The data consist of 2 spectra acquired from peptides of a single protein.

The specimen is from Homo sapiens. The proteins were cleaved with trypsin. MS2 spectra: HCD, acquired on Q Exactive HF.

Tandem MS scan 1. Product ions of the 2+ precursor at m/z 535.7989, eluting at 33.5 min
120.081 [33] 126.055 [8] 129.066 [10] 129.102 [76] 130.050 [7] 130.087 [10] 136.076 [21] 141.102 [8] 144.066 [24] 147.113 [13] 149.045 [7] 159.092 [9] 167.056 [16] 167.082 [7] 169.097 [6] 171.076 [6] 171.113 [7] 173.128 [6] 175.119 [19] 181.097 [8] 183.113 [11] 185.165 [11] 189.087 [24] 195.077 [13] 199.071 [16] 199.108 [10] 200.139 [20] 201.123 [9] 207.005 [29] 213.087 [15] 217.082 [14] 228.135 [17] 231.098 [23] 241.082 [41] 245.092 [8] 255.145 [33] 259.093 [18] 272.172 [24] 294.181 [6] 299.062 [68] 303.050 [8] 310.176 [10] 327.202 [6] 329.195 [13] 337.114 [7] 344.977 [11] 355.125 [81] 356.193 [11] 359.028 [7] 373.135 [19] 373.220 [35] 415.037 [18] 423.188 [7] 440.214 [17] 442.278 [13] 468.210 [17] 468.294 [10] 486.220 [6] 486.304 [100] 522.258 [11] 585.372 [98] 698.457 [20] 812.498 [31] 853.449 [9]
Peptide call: EENLVITPR
ID confidence: 99%
Other contenders: nothing close
Explained peaks:
- 175.119: y1 +R
- 272.172: y2 +P
- 373.220: y3 +T
- 486.304: y4 +I
- 585.372: y5 +V
- 698.457: y6 +L
- 812.498: y7 +N
- 259.093: b2 +EE
- 373.135: b3 +N
- 486.220: b4 +L
- 255.145: y2-NH3
- 356.193: y3-NH3
- 468.294: y4-H2O
- 241.082: b2-H2O
- 355.125: b3-H2O
- 468.210: b4-H2O
- 231.098: a2
- 171.113: internal TP-CO
- 181.097: internal TP-H2O
- 199.108: internal TP
- 200.139: internal NL-CO
- 228.135: internal NL
- 327.202: internal NLV

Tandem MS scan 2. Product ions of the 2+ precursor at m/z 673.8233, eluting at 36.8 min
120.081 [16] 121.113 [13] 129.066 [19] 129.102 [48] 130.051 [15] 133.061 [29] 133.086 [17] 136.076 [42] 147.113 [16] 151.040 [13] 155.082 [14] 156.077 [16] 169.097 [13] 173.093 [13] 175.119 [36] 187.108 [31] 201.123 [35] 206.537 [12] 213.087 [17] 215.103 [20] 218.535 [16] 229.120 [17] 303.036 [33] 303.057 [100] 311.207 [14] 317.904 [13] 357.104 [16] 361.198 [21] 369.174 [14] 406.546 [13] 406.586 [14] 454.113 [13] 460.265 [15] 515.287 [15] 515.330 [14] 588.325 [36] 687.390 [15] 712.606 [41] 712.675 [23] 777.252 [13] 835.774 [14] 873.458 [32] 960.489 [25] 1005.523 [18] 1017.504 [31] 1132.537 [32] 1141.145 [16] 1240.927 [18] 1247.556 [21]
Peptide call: VDDGSGEVQVWR
ID confidence: 99%
Other contenders: nothing close
Explained peaks:
- 175.119: y1 +R
- 361.198: y2 +W
- 460.265: y3 +V
- 588.325: y4 +Q
- 687.390: y5 +V
- 873.458: y7 +GE
- 960.489: y8 +S
- 1017.504: y9 +G
- 1132.537: y10 +D
- 1247.556: y11 +D
- 215.103: b2 +VD
- 187.108: a2

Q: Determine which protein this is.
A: Villin-1 (VIL1, P09327).

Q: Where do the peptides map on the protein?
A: VDDGSGEVQVWR (393-404), EENLVITPR (612-620).

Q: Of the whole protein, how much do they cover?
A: 21/827 residues (3%).